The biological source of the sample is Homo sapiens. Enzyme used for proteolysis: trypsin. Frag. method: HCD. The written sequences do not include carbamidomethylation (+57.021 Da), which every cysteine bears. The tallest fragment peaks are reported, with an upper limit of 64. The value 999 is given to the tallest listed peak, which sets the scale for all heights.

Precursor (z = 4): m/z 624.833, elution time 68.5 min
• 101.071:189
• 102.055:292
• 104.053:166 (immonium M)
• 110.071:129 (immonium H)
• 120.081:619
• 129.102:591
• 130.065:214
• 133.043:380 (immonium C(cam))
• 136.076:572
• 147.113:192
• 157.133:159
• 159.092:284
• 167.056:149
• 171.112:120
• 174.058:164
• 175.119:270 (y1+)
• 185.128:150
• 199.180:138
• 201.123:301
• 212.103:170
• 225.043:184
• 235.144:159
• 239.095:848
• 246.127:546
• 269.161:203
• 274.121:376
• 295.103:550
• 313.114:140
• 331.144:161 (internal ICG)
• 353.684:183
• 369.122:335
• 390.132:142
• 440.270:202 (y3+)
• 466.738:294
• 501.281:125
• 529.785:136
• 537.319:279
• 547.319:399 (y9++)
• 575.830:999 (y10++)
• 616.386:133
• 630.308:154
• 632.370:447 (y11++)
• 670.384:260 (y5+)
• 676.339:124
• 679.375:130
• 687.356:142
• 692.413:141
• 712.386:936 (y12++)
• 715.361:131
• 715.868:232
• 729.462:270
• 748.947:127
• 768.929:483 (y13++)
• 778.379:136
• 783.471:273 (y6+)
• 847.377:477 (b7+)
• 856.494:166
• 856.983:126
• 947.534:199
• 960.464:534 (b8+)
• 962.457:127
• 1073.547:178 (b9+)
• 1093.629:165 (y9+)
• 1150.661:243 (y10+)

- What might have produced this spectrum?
  LKCDICGIICIGPNVLMVHKR
Probability correct: 98%

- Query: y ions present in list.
  y1, y3, y5, y6, y9, y10, y11, y12 and y13.